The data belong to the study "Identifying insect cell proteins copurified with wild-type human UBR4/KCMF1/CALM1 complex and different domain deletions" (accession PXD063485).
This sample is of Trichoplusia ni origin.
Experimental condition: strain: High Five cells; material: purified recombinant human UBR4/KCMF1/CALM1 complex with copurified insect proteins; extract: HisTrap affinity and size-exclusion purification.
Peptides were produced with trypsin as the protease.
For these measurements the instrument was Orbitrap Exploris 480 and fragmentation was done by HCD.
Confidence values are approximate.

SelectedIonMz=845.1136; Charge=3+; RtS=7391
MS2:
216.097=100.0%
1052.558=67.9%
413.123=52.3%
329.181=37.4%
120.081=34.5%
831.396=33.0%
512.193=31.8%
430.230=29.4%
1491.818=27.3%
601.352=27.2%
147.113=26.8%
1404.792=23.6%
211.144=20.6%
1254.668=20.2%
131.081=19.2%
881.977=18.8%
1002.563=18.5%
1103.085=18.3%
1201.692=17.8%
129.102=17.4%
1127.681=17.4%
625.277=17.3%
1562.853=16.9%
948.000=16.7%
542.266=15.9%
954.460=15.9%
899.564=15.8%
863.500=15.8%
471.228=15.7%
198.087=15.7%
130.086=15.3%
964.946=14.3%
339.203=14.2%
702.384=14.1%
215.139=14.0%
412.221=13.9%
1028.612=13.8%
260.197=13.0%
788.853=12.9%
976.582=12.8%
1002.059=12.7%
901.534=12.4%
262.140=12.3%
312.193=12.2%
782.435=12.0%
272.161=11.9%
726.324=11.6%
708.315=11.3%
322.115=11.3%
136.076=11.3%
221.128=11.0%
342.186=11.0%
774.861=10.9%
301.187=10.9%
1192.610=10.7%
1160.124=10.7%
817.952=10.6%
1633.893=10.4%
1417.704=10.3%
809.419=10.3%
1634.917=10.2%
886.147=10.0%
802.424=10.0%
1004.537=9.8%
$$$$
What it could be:
1. [Carbamidomethyl]-TGLTPLMEAASGGYVEVGRVLLDK 0.75
Observed mass: 2532.319 Da
Fragment assignments: y(1) +K = 147.113 | y(2) +D = 262.140 | y(8) = 899.564 | y(9) +E = 1028.612 | y(10) +V = 1127.681 | y(13) +GGY = 1404.792 | y(14) +S = 1491.818 | y(15) +A = 1562.853 | y(16) +A = 1633.893 | y(17)²⁺ +E = 881.977 | y(20)²⁺ +PLM = 1052.558 | y(21)²⁺ +T = 1103.085 | b(2) +[Carbamidomethyl]-TG = 216.097 | b(3) +L = 329.181 | b(4) +T = 430.230 | y(1)-H2O = 129.102 | y(1)-NH3 = 130.086 | b(2)-H2O = 198.087 | b(4)-H2O = 412.221 | a(1) = 131.081 | a(3) = 301.187 | internal-PL = 211.144 | internal-LT = 215.139 | internal-GLT = 272.161 | internal-LTP = 312.193 | internal-PLM = 342.186 | internal-PLME = 471.228 | internal-PLMEA = 542.266 | imm(Y) = 136.076